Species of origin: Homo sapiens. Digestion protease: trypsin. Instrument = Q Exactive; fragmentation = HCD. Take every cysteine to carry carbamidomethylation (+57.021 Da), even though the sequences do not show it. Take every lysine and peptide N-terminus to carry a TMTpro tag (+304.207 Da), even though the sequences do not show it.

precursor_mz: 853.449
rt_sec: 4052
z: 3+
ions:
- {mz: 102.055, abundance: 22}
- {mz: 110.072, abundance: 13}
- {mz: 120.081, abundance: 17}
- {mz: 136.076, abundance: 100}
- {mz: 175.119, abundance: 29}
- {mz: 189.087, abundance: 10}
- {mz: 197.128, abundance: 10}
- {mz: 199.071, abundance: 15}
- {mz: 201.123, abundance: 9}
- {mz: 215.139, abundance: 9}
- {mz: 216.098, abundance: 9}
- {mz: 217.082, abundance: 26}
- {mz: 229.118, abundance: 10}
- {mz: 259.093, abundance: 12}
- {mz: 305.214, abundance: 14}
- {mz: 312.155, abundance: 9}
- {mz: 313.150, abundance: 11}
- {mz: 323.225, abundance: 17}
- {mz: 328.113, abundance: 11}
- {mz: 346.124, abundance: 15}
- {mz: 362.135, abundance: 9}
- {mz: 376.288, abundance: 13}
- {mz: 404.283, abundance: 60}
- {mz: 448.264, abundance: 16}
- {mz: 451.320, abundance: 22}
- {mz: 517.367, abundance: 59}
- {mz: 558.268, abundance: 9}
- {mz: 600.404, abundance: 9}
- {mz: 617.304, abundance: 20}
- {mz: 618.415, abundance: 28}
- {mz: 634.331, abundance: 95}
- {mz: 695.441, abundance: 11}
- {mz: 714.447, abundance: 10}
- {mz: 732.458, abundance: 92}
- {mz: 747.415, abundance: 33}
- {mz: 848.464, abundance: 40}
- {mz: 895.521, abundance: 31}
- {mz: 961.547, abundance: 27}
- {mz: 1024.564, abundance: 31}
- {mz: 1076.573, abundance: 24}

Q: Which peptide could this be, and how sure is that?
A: VITNYESEELDLTLPTNFR 99%

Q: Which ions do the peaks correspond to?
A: 175.119 -> y1 | 634.331 -> y5 | 747.415 -> y6 | 848.464 -> y7 | 961.547 -> y8 | 1076.573 -> y9 | 404.283 -> b1 | 517.367 -> b2 | 618.415 -> b3 | 732.458 -> b4 | 895.521 -> b5 | 1024.564 -> b6 | 617.304 -> y5-NH3 | 600.404 -> b3-H2O | 714.447 -> b4-H2O | 376.288 -> a1 | 189.087 -> internal-ES-CO | 197.128 -> internal-IT-H2O | 199.071 -> internal-ES-H2O | 201.123 -> internal-LD-CO | 215.139 -> internal-IT | 216.098 -> internal-TN | 217.082 -> internal-ES | 229.118 -> internal-LD | 259.093 -> internal-EE | 313.150 -> internal-PTN | 328.113 -> internal-ESE-H2O | 346.124 -> internal-ESE | 102.055 -> imm E | 120.081 -> imm F | 136.076 -> imm Y | 305.214 -> intact tag

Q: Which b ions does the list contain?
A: b1, b2, b3, b4, b5 and b6.